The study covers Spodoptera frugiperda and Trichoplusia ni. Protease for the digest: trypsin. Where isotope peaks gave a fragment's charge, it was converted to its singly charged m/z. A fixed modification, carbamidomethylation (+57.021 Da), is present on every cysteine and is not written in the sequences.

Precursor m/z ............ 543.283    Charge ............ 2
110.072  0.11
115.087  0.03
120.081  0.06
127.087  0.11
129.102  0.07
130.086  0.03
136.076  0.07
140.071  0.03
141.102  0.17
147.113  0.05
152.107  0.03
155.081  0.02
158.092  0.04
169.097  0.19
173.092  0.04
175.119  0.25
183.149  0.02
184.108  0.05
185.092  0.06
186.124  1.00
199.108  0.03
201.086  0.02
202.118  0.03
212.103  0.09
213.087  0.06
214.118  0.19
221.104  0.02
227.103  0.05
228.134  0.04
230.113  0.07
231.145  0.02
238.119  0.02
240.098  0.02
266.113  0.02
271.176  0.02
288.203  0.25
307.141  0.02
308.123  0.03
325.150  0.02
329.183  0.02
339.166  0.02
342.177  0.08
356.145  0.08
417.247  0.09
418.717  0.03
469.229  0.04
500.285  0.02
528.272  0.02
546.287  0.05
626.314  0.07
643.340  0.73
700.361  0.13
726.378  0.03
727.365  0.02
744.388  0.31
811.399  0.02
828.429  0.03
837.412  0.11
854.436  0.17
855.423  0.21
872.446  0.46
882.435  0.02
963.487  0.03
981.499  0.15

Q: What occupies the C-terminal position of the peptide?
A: R = arginine.

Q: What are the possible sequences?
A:
1. NVQTPEELR, near certain

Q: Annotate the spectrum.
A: y1+ = 175.119 | y2+ = 288.203 | y3+ = 417.247 | y4+ = 546.287 | y5+ = 643.340 | y6+ = 744.388 | y7+ = 872.446 | b2+ = 214.118 | b3+ = 342.177 | y1-NH3+ = 158.092 | y2-NH3+ = 271.176 | y4-H2O+ = 528.272 | y5-NH3+ = 626.314 | y6-H2O+ = 726.378 | y6-NH3+ = 727.365 | y7-H2O+ = 854.436 | y7-NH3+ = 855.423 | b3-NH3+ = 325.150 | a2+ = 186.124 | int TP = 199.108 | int QT-CO = 202.118 | int QT-H2O = 212.103 | int PE = 227.103 | int VQ = 228.134 | int QT = 230.113 | int VQT = 329.183 | int PEE = 356.145 | int PEEL = 469.229